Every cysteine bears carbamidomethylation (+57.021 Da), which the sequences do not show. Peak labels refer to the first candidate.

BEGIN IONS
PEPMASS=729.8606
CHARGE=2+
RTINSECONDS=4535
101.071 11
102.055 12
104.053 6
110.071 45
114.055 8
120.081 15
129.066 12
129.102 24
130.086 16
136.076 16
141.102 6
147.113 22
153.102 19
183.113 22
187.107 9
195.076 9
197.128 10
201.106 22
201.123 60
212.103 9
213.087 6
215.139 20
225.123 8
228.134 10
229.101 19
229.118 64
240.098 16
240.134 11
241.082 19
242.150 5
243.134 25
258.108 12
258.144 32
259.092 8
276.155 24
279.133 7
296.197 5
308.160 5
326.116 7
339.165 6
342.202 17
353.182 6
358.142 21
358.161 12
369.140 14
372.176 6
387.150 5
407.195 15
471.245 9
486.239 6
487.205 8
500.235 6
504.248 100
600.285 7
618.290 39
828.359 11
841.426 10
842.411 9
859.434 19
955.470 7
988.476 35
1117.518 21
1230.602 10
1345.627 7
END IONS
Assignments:
101.071	imm. Q
102.055	imm. E
104.053	imm. M
129.102	y1-H2O
130.086	y1-NH3
147.113	y1
201.106	PM-CO internal
201.123	a2
212.103	NP internal
215.139	LE-CO internal
225.123	LE-H2O internal
228.134	LN internal
229.101	PM internal
229.118	b2
240.098	EQ-H2O internal
241.082	EE-H2O internal
242.150	QL internal
243.134	LE internal
258.108	EQ internal
258.144	y2-H2O
259.092	EE internal
276.155	y2
342.202	b3
358.142	PME internal
358.161	DLE internal
369.140	EEQ-H2O internal
372.176	LEE internal
387.150	EEQ internal
407.195	y3
471.245	b4
486.239	y4-H2O
487.205	DLEE internal
500.235	LEEQ internal
504.248	y4
600.285	b5
618.290	y5
841.426	b7
842.411	y7-NH3
859.434	y7
955.470	b8
988.476	y8
1117.518	y9
1230.602	y10
1345.627	y11
Rank 1: IDLEEQLNPMEK (99%)
Intensity explained: 78% | Backbone bonds with an ion: 10 of 11 | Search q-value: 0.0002 | Species: Brugia malayi | Precursor neutral mass: 1457.707 Da | Order not fixed by the main ion series: Q6-L7

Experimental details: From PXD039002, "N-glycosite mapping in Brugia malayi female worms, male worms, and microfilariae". Organism: Brugia malayi. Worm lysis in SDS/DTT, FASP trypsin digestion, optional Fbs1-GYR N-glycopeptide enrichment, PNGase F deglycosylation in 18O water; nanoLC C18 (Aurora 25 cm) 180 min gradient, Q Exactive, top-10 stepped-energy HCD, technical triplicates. Sample conditions: material: microfilariae; time: microfilariae; treatment: PNGase F deglycosylation in 18O water; extract: total tryptic peptides (no enrichment). The protease here was trypsin. Recorded with HCD fragmentation (instrument: Q Exactive).